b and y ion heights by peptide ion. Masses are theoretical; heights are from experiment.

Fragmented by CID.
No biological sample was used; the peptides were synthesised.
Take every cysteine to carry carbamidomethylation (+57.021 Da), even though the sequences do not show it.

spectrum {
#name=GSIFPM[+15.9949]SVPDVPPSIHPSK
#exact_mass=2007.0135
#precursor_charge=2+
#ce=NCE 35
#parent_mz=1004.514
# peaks
    ion 331.198: 43 "y(3)"
    ion 405.213: 13 "b(4)"
    ion 468.257: 29 "y(4)"
    ion 481.277: 13 "y(9)++"
    ion 502.266: 8 "b(5)"
    ion 581.341: 26 "y(5)"
    ion 587.317: 25 "y(11)++"
    ion 636.851: 21 "y(12)++"
    ion 649.301: 34 "b(6)"
    ion 668.373: 43 "y(6)"
    ion 680.367: 17 "y(13)++"
    ion 736.333: 51 "b(7)"
    ion 765.425: 42 "y(7)"
    ion 802.411: 567 "y(15)++"
    ion 835.402: 185 "b(8)"
    ion 839.419: 32 "b(16)++"
    ion 862.478: 765 "y(8)"
    ion 875.945: 125 "y(16)++"
    ion 887.945: 41 "b(17)++"
    ion 931.461: 139 "b(18)++"
    ion 932.455: 34 "b(9)"
    ion 932.487: 34 "y(17)++"
    ion 961.547: 371 "y(9)"
    ion 976.003: 87 "y(18)++"
    ion 1047.482: 70 "b(10)"
    ion 1076.573: 31 "y(10)"
    ion 1146.550: 262 "b(11)"
    ion 1173.626: 999 "y(11)"
    ion 1243.603: 25 "b(12)"
    ion 1272.695: 80 "y(12)"
    ion 1340.656: 3 "b(13)"
    ion 1359.727: 62 "y(13)"
    ion 1427.688: 20 "b(14)"
    ion 1506.762: 7 "y(14)"
    ion 1540.772: 40 "b(15)"
    ion 1603.815: 112 "y(15)"
    ion 1677.830: 63 "b(16)"
    ion 1750.883: 11 "y(16)"
    ion 1861.915: 4 "b(18)"
    ion 1863.967: 6 "y(17)"
}

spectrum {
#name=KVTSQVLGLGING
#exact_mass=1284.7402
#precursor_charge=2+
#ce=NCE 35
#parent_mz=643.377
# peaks
    ion 190.082: 81 "y(2)"
    ion 228.171: 28 "b(2)"
    ion 303.166: 18 "y(3)"
    ion 322.192: 2 "b(6)++"
    ion 329.218: 33 "b(3)"
    ion 360.188: 239 "y(4)"
    ion 416.250: 48 "b(4)"
    ion 463.787: 13 "b(9)++"
    ion 473.272: 55 "y(5)"
    ion 492.298: 48 "b(10)++"
    ion 530.293: 349 "y(6)"
    ion 544.309: 78 "b(5)"
    ion 548.840: 157 "b(11)++"
    ion 605.861: 387 "b(12)++"
    ion 643.377: 1 "y(7)"
    ion 742.446: 79 "y(8)"
    ion 756.461: 487 "b(7)"
    ion 813.483: 84 "b(8)"
    ion 870.504: 19 "y(9)"
    ion 926.567: 999 "b(9)"
    ion 957.536: 45 "y(10)"
    ion 983.588: 131 "b(10)"
    ion 1058.584: 29 "y(11)"
    ion 1096.672: 350 "b(11)"
    ion 1157.652: 3 "y(12)"
}

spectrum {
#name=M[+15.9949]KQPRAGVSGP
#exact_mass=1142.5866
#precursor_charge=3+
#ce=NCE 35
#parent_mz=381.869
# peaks
    ion 116.071: 112 "y(1)"
    ion 173.092: 148 "y(2)"
    ion 260.124: 110 "y(3)"
    ion 276.138: 15 "b(2)"
    ion 322.180: 32 "y(7)++"
    ion 329.179: 16 "b(5)++"
    ion 370.706: 76 "y(8)++"
    ion 393.208: 9 "b(7)++"
    ion 404.196: 1 "b(3)"
    ion 416.214: 22 "y(5)"
    ion 434.735: 1 "y(9)++"
    ion 442.742: 347 "b(8)++"
    ion 486.258: 512 "b(9)++"
    ion 487.251: 32 "y(6)"
    ion 501.249: 13 "b(4)"
    ion 514.769: 999 "b(10)++"
    ion 728.387: 7 "b(6)"
}

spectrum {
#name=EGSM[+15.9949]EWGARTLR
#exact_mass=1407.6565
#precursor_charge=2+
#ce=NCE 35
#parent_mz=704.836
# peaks
    ion 274.103: 14 "b(3)"
    ion 288.203: 38 "y(2)"
    ion 337.209: 8 "y(6)++"
    ion 389.251: 63 "y(3)"
    ion 421.139: 24 "b(4)"
    ion 430.248: 224 "y(7)++"
    ion 494.770: 20 "y(8)++"
    ion 510.714: 14 "b(9)++"
    ion 545.352: 48 "y(4)"
    ion 550.181: 54 "b(5)"
    ion 561.238: 34 "b(10)++"
    ion 611.803: 69 "y(10)++"
    ion 616.389: 28 "y(5)"
    ion 617.780: 33 "b(11)++"
    ion 640.314: 999 "y(11)++"
    ion 793.282: 4 "b(7)"
    ion 859.490: 93 "y(7)"
    ion 988.532: 37 "y(8)"
    ion 1020.420: 102 "b(9)"
    ion 1121.468: 23 "b(10)"
    ion 1135.568: 11 "y(9)"
    ion 1234.552: 174 "b(11)"
    ion 1279.621: 23 "y(11)"
}

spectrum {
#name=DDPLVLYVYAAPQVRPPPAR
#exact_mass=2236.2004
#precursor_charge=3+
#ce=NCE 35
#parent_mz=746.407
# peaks
    ion 231.061: 4 "b(2)"
    ion 246.156: 7 "y(2)"
    ion 269.161: 7 "y(5)++"
    ion 328.114: 35 "b(3)"
    ion 343.209: 15 "y(3)"
    ion 347.211: 14 "y(6)++"
    ion 440.262: 21 "y(4)"
    ion 441.198: 92 "b(4)"
    ion 509.301: 999 "y(9)++"
    ion 537.314: 34 "y(5)"
    ion 540.266: 252 "b(5)"
    ion 544.820: 747 "y(10)++"
    ion 580.338: 293 "y(11)++"
    ion 653.350: 196 "b(6)"
    ion 661.870: 372 "y(12)++"
    ion 693.415: 95 "y(6)"
    ion 711.404: 339 "y(13)++"
    ion 792.484: 29 "y(7)"
    ion 792.936: 523 "y(14)++"
    ion 816.414: 164 "b(7)"
    ion 849.478: 767 "y(15)++"
    ion 850.954: 140 "b(15)++"
    ion 899.012: 233 "y(16)++"
    ion 899.480: 233 "b(16)++"
    ion 915.482: 231 "b(8)"
    ion 920.542: 218 "y(8)"
    ion 955.554: 173 "y(17)++"
    ion 996.533: 72 "b(18)++"
    ion 1004.081: 168 "y(18)++"
    ion 1017.595: 21 "y(9)"
    ion 1061.594: 61 "y(19)++"
    ion 1078.546: 100 "b(9)"
    ion 1088.632: 13 "y(10)"
    ion 1149.583: 198 "b(10)"
    ion 1159.669: 36 "y(11)"
    ion 1220.620: 243 "b(11)"
    ion 1317.672: 25 "b(12)"
    ion 1322.733: 2 "y(12)"
    ion 1445.731: 7 "b(13)"
}